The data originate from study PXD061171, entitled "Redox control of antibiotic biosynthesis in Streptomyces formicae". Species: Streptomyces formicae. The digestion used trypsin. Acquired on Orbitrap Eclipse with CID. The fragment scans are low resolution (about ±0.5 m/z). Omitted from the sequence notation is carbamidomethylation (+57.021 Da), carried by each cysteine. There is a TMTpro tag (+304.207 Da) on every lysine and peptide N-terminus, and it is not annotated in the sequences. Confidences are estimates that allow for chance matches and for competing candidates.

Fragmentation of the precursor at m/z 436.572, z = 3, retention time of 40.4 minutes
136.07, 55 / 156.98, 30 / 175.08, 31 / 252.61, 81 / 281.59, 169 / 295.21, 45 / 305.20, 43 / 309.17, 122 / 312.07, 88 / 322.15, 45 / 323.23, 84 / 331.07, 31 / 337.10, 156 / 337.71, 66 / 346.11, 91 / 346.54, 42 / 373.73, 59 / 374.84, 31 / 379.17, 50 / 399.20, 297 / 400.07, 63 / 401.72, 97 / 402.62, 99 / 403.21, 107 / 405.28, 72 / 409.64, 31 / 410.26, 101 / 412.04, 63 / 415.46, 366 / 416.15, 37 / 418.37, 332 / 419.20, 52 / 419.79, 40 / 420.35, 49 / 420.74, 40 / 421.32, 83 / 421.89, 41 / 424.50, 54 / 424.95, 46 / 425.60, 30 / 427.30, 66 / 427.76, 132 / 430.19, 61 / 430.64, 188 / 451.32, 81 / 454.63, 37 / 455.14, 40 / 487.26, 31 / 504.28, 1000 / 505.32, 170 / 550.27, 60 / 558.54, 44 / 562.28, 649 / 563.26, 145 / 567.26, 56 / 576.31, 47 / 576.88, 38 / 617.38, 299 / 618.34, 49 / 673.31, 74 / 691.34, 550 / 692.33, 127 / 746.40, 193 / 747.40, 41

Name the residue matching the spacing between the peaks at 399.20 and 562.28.
The residue mass of tyrosine (Y) is 163.06, which matches the gap of 163.08.

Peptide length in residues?
Length: 8 residues.

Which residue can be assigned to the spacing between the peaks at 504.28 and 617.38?
Gap 113.10: leucine or isoleucine (L/I), residue mass 113.08.

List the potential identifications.
QALEYSHR - almost certain

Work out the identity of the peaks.
Y immonium (136.07), y1 (175.08), b2^2+ (252.61), y4^2+ (281.59), b3^2+ (309.17), y2 (312.07), y5-H2O^2+ (337.10), y5^2+ (346.11), b4^2+ (373.73), y3 (399.20), y3 M+1 (400.07), y6^2+ (402.62), a1 (405.28), parent-H2O^3+ (430.64), b2-NH3 (487.26), b2 (504.28), b2 M+1 (505.32), y4 (562.28), y4 M+1 (563.26), b7^2+ (567.26), b3 (617.38), b3 M+1 (618.34), y5 (691.34), y5 M+1 (692.33), b4 (746.40), b4 M+1 (747.40)